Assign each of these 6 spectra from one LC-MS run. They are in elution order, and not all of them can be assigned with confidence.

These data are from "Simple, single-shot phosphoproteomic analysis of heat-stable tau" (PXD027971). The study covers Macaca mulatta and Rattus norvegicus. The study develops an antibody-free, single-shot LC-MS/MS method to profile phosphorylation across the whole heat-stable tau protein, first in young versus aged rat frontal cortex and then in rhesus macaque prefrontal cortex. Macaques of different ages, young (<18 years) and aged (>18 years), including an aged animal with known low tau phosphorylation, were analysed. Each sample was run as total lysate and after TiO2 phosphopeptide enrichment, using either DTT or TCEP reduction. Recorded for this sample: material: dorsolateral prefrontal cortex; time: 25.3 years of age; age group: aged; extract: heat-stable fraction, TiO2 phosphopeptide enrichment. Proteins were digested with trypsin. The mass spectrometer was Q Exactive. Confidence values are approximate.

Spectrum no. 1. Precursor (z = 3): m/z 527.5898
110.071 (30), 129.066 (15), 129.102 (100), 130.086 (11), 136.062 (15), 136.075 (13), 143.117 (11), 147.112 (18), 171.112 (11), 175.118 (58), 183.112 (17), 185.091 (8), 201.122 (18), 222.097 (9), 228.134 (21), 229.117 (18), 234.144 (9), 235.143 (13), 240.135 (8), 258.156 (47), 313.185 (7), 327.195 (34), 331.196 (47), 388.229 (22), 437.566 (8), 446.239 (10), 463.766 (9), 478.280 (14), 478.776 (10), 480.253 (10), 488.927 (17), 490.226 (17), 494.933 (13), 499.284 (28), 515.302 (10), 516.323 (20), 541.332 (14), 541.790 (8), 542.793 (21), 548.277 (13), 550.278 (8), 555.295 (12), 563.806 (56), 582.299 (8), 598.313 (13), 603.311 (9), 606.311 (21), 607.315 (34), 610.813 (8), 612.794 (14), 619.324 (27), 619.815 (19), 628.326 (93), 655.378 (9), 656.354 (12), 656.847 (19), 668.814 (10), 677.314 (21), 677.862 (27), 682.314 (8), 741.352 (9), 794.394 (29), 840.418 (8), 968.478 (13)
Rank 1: GAVEEAARTT[Phospho]PSRR - 85%; alternatively GAVEEAART[Phospho]TPSRR - 10%
Modified residues: phosphorylation on T10; Calculated mass: 1579.7468 Da; Matched intensity: 35%
Fragment assignments (first sequence):
b2+	129.066
y1+	175.118
b3+	228.134
y4++	258.156
y8-H3PO4++	463.766
precursor-H3PO4+++	494.933
y9-H3PO4++	499.284
y4+	515.302
y9++	548.277
y10-H3PO4++	563.806
y10++	612.794
y11-H3PO4++	628.326
y11++	677.314
y12-H3PO4++	677.862
b10-H3PO4+	968.478

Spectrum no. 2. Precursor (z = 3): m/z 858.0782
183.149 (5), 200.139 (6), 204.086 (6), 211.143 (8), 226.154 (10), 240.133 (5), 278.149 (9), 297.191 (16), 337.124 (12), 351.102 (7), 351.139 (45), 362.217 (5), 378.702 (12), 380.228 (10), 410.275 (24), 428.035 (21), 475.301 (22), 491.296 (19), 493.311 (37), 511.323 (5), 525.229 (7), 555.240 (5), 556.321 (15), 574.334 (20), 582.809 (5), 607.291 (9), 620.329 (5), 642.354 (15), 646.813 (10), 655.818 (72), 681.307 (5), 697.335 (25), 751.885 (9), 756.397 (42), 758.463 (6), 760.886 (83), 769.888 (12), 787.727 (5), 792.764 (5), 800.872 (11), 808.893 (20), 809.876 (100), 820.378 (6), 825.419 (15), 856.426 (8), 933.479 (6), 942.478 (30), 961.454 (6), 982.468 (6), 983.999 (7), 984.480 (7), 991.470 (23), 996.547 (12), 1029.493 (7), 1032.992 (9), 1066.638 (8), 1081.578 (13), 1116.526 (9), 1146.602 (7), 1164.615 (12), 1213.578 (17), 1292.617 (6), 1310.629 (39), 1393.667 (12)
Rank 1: unidentified

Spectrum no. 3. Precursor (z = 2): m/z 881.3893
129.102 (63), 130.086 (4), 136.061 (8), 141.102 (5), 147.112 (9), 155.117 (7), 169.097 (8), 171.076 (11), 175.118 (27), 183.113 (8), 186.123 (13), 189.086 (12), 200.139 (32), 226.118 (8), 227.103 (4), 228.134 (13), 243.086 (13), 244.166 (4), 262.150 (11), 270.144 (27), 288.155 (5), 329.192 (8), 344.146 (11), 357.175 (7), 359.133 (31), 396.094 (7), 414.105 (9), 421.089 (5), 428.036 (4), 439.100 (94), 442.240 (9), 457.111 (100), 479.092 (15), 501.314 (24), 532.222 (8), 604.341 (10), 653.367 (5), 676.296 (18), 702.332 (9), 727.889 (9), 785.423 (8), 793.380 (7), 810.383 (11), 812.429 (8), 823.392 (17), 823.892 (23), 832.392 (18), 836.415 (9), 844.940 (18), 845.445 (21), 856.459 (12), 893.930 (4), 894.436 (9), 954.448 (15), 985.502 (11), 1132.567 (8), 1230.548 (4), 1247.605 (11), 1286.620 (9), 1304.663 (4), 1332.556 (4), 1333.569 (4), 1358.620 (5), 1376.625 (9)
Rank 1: STVEDFEANTS[Phospho]PTKR - 90%; alternatively STVEDFEANT[Phospho]SPTKR - 10%
Modified residues: phosphorylation on S11; Calculated mass: 1760.7618 Da; Matched intensity: 23%
Fragment assignments (first sequence):
b2-H2O+	171.076
y1+	175.118
b2+	189.086
b3-H2O+	270.144
b3+	288.155
int. VED	344.146
y4+	501.314
b5+	532.222
y7-H3PO4+	785.423
precursor-H3PO4++	832.392
y8-H3PO4+	856.459
y8+	954.448
y9-H3PO4+	985.502
y10-H3PO4+	1132.567
y10+	1230.548
y11-H3PO4+	1247.605

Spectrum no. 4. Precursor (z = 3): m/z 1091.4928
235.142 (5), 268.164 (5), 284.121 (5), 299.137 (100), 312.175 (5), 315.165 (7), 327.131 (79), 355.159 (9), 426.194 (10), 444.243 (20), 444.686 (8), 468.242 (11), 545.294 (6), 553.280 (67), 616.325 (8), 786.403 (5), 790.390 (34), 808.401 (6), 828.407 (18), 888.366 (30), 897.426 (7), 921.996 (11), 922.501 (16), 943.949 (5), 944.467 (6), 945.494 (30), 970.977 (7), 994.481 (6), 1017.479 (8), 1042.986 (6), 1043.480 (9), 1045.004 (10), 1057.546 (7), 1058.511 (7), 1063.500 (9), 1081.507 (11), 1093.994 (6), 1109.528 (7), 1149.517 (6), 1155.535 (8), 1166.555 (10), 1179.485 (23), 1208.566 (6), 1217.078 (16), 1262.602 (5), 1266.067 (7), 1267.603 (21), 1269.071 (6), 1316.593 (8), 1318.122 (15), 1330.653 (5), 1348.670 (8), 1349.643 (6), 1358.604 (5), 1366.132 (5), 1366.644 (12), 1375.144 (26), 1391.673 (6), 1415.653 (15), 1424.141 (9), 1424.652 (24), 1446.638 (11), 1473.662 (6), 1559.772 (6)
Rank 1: YYVNTTTNETTWERPSSSPGIPAS[Phospho]PGSHR - 99%
Modified residues: phosphorylation on S24; Calculated mass: 3271.4571 Da; Matched intensity: 64%
Fragment assignments:
int. PGI	268.164
a2+	299.137
y2+	312.175
int. VNT	315.165
b2+	327.131
b3+	426.194
y8++	444.686
y5+	553.280
y16-H3PO4++	786.403
y8-H3PO4+	790.390
y8+	888.366
y18-H3PO4++	943.949
y19-H3PO4++	994.481
y19++	1043.480
y20-H3PO4++	1045.004
y11-H3PO4+	1057.546
y20++	1093.994
y21-H3PO4++	1109.528
y21-H2O++	1149.517
y11+	1155.535
y22-H3PO4++	1166.555
y23-H3PO4++	1217.078
y23++	1266.067
y24-H3PO4++	1267.603
y24++	1316.593
y25-H3PO4++	1318.122
y25-NH3++	1358.604
y26-H3PO4++	1375.144
y26++	1424.141
y27-H3PO4++	1424.652
y27++	1473.662

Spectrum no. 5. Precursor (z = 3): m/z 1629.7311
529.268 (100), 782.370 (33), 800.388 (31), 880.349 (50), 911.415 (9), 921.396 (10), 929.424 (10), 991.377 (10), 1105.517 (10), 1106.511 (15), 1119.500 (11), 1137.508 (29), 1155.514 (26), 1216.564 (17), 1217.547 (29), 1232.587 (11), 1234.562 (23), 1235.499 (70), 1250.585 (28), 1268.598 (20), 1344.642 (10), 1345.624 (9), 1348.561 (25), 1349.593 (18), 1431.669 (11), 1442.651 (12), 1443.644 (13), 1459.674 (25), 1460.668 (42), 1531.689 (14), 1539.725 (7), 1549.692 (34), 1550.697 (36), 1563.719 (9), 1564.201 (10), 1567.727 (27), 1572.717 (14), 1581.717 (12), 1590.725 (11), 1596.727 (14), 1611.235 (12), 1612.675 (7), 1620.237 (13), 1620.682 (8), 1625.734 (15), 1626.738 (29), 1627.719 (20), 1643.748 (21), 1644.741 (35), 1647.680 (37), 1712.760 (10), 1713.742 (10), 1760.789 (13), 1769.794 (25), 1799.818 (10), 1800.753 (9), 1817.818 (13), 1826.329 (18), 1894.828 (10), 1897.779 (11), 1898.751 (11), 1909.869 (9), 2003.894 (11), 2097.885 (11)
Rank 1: not identified

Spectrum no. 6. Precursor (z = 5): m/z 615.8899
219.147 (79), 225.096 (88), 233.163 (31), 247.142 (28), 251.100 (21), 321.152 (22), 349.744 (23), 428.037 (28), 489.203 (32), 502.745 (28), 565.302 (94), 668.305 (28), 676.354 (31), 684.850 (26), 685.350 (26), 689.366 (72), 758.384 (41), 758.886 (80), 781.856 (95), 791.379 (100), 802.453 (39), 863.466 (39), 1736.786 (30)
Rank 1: HSYTPTTSRS[Phospho]PQHFHRPDQGINIYR - 55%; alternatively HSYTPTTS[Phospho]RSPQHFHRPDQGINIYR - 15%; alternatively HSYTPT[Phospho]TSRSPQHFHRPDQGINIYR - 10%; alternatively HSYTPTT[Phospho]SRSPQHFHRPDQGINIYR - 5%
Fragment assignments (first sequence):
b2+	225.096
y2-NH3+	321.152
b4+	489.203
y4+	565.302
y11++	684.850
y11++ M+1	685.350
y12++	758.384
y7+	863.466